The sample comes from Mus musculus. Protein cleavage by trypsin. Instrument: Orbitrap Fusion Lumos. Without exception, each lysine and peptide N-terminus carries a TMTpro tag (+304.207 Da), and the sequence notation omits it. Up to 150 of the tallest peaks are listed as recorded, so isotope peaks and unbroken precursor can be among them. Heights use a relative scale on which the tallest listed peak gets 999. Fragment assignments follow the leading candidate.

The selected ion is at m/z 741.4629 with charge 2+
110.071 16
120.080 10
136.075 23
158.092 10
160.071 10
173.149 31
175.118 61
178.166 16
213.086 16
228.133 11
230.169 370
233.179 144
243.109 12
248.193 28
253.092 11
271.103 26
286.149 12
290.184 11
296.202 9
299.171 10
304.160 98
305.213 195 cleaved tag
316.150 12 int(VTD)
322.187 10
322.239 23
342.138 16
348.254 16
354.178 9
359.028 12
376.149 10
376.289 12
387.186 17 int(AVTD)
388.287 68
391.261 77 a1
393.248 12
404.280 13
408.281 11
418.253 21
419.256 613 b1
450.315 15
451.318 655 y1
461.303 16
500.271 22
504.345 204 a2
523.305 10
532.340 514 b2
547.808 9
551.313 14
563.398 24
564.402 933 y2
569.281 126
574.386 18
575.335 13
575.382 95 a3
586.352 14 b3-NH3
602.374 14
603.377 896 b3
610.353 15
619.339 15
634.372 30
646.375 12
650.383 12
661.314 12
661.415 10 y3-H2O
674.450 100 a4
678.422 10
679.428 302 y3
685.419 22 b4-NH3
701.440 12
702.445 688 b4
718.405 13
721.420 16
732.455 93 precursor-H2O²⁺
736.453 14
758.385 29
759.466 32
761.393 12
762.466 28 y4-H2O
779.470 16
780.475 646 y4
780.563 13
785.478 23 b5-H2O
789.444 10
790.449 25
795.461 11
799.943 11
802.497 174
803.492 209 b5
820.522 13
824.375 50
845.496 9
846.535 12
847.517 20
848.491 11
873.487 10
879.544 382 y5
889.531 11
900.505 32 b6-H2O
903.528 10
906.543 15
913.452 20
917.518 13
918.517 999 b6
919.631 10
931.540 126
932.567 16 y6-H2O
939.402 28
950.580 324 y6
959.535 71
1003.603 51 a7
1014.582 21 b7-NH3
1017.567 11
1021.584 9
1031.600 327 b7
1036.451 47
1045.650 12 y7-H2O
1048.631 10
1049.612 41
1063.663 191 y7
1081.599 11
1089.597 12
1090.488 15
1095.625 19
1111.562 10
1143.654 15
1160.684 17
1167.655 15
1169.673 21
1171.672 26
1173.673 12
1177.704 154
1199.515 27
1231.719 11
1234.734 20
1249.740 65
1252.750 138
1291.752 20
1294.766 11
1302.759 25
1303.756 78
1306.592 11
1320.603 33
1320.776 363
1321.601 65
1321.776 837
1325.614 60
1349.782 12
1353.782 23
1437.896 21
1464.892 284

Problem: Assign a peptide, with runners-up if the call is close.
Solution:
1. NLAVTDIK 0.99

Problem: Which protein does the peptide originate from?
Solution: Titin (Ttn, A2ASS6), residues 17292 to 17299.